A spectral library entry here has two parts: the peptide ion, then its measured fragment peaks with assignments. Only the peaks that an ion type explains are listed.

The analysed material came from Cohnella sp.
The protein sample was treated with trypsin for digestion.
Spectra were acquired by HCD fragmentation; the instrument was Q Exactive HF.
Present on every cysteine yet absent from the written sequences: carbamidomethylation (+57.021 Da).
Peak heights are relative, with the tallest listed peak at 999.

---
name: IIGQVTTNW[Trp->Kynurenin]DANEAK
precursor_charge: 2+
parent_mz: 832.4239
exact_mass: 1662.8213
Mz: [1437.66, 1420.62, 1252.58, 1153.51, 1136.49, 1135.51, 1052.47, 1035.45, 951.41, 934.40, 837.38, 710.83, 647.30, 532.28, 511.32, 483.33, 461.23, 412.26, 398.24, 386.20, 384.26, 347.19, 299.17, 285.16, 284.20, 227.18, 218.15, 201.12, 200.14, 199.18, 186.09, 147.11, 129.10, 101.07]
y: [408, 81, 446, 893, 87, 62, 345, 57, 276, 43, 138, 82, 157, 182, 128, 99, 114, 261, 179, 54, 50, 55, 234, 190, 92, 527, 134, 85, 50, 999, 402, 122, 83, 82]
assignment: ["y13", "y13-NH3", "y11", "y10", "y10-NH3", "y10-H2O", "y9", "y9-NH3", "y8", "y8-NH3", "y7", "y13-NH3++", "y6", "y5", "b5", "a5", "y4", "b4", "IGQV internal", "GQVT internal", "a4", "y3", "IGQ internal", "GQV internal", "b3", "b2", "y2", "y2-NH3", "y2-H2O", "a2", "GQ internal", "y1", "y1-H2O", "Imm-Q"]
Chance of being right: 90%